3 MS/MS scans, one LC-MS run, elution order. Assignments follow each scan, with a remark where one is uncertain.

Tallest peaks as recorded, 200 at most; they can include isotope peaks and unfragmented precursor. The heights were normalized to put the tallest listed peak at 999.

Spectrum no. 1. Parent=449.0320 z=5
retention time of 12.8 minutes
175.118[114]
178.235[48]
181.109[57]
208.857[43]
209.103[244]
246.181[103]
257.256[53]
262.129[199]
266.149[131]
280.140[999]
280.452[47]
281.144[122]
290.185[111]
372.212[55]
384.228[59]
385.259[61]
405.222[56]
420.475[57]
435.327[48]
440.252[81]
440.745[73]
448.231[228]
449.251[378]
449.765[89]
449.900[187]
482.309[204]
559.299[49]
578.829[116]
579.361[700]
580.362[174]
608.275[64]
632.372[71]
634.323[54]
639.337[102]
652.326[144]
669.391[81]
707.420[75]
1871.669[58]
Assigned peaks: 175.12 y(1)+ +R, 385.26 y(3)+ +PI, 482.31 y(4)+ +P, 579.36 y(5)+ +P, 290.19 y(5)++, 707.42 y(6)+ +Q, 578.83 y(10)++, 209.10 b(2)+ +HA, 280.14 b(3)+ +A, 262.13 b(3)-H2O+, 181.11 a(2)+, 266.15 int. PAP, 281.14 b(3)+ iso1, 580.36 y(5)+ iso1
Peptide call: HAAPAPSAKSS[+79.9663]PSKHQPPPIR (confidence 55%) / HAAPAPSAKS[+79.9663]SPSKHQPPPIR (confidence 15%) / HAAPAPS[+79.9663]AKSSPSKHQPPPIR (confidence 15%)
Same sequence; the site is what is uncertain.

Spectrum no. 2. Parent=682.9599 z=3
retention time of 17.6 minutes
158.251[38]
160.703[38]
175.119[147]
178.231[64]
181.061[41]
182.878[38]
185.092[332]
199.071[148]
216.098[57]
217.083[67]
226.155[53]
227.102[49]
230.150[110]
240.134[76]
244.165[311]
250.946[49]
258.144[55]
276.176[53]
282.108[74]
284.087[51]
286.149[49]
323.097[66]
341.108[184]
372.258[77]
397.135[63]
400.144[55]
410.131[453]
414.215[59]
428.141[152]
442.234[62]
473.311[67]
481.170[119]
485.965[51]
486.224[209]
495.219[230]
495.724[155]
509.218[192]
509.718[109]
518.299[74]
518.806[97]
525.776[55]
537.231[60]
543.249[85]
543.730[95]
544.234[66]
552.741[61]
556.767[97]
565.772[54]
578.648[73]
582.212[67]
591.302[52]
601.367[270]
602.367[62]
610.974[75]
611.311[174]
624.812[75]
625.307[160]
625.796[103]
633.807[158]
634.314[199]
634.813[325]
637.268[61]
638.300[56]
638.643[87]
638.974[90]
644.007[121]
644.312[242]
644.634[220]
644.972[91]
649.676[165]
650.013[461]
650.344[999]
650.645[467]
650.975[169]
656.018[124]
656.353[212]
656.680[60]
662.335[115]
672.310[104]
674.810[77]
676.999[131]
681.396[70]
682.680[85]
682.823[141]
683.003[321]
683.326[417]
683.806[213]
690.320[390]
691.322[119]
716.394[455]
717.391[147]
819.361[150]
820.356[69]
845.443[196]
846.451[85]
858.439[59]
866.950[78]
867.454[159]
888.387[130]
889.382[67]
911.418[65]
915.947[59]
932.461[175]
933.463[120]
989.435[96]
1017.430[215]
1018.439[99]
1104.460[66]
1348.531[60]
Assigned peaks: 244.17 y(2)+ +PK, 372.26 y(3)+ +K, 473.31 y(4)+ +T, 601.37 y(6)+ +GA, 716.39 y(7)+ +D, 845.44 y(8)+ +E, 932.46 y(9)+ +S, 286.15 b(2)+ +ER, 486.22 b(4)+ +AE, 543.25 b(5)+ +G, 690.32 b(6)+ +F, 819.36 b(7)+ +E, 226.16 y(2)-H2O+, 414.22 y(8)-H2O++, 565.77 y(11)-H3PO4++, 672.31 b(6)-H2O+, 888.39 b(8)-H3PO4+, 1017.43 b(9)-H3PO4+, 509.22 b(9)-H3PO4++, 1104.46 b(10)-H3PO4+, 552.74 b(10)-H3PO4++, 1348.53 b(12)-H3PO4+, 509.72 b(9)-H3PO4++ iso1, 602.37 y(6)+ iso1, 691.32 b(6)+ iso1, 717.39 y(7)+ iso1, 846.45 y(8)+ iso1, 933.46 y(9)+ iso1, 1018.44 b(9)-H3PO4+ iso1
Peptide call: ERAEGFES[+79.9663]ESEDGATKPK (confidence 98%)

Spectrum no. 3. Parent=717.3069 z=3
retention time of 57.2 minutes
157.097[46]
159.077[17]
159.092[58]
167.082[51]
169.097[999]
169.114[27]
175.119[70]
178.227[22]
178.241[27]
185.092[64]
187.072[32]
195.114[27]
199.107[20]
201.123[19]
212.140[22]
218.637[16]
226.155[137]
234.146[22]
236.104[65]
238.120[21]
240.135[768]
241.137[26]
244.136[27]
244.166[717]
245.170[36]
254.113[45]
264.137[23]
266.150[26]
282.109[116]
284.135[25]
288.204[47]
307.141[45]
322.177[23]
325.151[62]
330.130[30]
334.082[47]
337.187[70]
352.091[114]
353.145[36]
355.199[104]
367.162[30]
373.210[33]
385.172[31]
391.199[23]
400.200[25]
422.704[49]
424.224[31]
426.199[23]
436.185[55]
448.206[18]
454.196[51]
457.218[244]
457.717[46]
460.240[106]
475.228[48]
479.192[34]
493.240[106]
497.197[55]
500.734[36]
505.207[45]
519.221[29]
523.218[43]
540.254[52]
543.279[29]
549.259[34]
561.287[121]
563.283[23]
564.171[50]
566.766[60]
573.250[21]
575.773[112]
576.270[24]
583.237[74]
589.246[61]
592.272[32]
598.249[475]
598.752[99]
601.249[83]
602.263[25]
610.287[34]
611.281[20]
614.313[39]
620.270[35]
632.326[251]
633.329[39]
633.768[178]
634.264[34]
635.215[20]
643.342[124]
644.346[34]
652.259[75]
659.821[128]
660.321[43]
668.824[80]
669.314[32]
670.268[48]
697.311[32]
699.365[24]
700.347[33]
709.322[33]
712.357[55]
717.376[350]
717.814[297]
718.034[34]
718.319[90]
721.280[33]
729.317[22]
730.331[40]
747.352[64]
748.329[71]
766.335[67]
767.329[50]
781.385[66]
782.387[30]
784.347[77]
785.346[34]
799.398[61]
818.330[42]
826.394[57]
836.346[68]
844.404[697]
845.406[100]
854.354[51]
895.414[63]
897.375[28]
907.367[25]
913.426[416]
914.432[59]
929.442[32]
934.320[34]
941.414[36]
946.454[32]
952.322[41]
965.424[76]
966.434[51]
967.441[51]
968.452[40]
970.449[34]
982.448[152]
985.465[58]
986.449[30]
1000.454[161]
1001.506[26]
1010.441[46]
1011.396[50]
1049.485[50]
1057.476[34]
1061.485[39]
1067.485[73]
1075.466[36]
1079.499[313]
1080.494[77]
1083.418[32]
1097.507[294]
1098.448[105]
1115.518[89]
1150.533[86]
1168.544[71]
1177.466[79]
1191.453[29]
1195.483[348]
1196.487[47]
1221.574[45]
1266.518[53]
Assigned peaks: 175.12 y(1)+ +R, 288.20 y(2)+ +L, 643.34 y(5)+ +PEE, 322.18 y(5)++, 897.38 y(7)+ +SS[+79.9663], 1083.42 y(9)+ +GE, 497.20 b(4)+, 610.29 b(5)+ +I, 697.31 b(6)+ +S, 784.35 b(7)+ +S, 1067.49 b(9)+ +PW, 712.36 y(6)-H3PO4+, 799.40 y(7)-H3PO4+, 400.20 y(7)-H3PO4++, 505.21 y(8)-NH3++, 985.47 y(9)-H3PO4+, 493.24 y(9)-H3PO4++, 479.19 b(4)-H2O+, 592.27 b(5)-H2O+, 766.34 b(7)-H2O+, 1049.49 b(9)-H2O+, 159.09 imm W, 644.35 y(5)+ iso1, 785.35 b(7)+ iso1
Peptide call: ETEHISSPWGESS[+79.9663]PEELR (confidence 75%) / ETEHISSPWGES[+79.9663]SPEELR (confidence 10%)
Same sequence; the site is what is uncertain.

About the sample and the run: Organism: Mus musculus. The proteins had been digested by trypsin. Tandem mass spectra were obtained on Orbitrap Fusion Lumos by means of HCD fragmentation.